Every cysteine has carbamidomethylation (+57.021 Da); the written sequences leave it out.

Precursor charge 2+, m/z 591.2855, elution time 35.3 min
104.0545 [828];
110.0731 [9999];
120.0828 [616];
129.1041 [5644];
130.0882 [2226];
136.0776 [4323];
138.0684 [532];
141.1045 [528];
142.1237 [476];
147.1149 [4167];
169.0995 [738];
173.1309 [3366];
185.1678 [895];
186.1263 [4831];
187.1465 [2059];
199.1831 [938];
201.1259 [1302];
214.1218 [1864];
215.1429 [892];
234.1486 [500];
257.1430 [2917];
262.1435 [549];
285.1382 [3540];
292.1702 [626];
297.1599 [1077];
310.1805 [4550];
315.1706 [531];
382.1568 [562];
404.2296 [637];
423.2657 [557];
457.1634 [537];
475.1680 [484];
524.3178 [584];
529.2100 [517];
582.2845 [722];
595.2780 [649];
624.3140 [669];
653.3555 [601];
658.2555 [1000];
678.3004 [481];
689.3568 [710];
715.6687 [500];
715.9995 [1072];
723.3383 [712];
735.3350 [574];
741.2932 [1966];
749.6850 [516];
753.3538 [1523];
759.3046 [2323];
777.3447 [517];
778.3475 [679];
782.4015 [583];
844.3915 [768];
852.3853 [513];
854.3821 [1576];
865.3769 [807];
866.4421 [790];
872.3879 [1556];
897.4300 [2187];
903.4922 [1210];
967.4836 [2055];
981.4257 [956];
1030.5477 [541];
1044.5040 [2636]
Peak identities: 147.11 [y1] | 310.18 [y2] | 423.27 [y3] | 524.32 [y4] | 653.36 [y5] | 782.40 [y6] | 897.43 [y7] | 1044.50 [y8] | 285.14 [b2] | 529.21 [b4] | 658.26 [b5] | 759.30 [b6] | 872.39 [b7] | 129.10 [y1-18] | 130.09 [y1-17] | 292.17 [y2-18] | 382.16 [b3-18] | 741.29 [b6-18] | 854.38 [b7-18] | 257.14 [a2] | 844.39 [a7] | 582.28 [p-18^2+] | 187.15 [int. TI-28] | 215.14 [int. TI] | 110.07 [Imm-H] | 120.08 [Imm-F] | 136.08 [Imm-Y]
ID: HFDEETIYK
Probability: 0.99
Modified residues: none | Molecular formula: C54H76N12O18 | Error: +13.9 ppm | Explained intensity: 62% | Bond coverage: 8 of 8 | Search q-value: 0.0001 | Order not fixed by the main ion series: none

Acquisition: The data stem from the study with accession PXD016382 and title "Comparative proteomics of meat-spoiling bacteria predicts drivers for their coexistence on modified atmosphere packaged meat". The sample: material: bacterial cells; medium: meat simulation medium; time: exponential growth phase. Enzymatic digestion was performed using trypsin. Spectra from Q Exactive HF-X, fragmentation method HCD.